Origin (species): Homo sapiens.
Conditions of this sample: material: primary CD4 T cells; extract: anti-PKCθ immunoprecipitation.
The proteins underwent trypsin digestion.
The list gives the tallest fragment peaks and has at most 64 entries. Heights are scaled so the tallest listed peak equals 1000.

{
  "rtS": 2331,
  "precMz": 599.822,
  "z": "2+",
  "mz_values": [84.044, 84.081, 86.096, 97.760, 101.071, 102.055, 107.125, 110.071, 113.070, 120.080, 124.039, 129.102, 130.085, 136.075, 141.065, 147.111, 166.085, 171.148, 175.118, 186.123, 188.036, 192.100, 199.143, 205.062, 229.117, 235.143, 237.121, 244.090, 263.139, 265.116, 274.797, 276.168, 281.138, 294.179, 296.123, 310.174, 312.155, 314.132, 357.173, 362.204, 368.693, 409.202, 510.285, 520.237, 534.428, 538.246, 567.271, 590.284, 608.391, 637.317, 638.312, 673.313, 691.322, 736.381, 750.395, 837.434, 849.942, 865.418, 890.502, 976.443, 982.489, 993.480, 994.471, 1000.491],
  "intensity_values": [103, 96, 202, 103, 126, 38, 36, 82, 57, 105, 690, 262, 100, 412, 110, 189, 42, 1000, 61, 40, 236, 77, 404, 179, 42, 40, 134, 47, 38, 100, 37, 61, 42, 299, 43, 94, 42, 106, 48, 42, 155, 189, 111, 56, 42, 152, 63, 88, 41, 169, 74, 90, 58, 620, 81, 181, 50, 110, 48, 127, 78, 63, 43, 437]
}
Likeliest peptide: VVYTPESLYK
Estimated confidence: 0.99
Competing matches: none close
Elemental formula: C57H87N11O17
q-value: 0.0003
Assigned peaks: imm. E-H2O (84.044); imm. K-NH3 (84.081); imm. L/I (86.096); imm. E (102.055); y1-H2O (129.102); y1-NH3 (130.085); imm. Y (136.075); y1 (147.111); a2 (171.148); b2 (199.143); internal-VY-CO (235.143); internal-YT-CO (237.121); internal-VY (263.139); internal-YT (265.116); internal-PES-H2O (296.123); y2 (310.174); internal-PES (314.132); b3 (362.204); y6 2+ (368.693); y4 (510.285); y6 (736.381); y7 (837.434); y8-H2O (982.489); y8 (1000.491)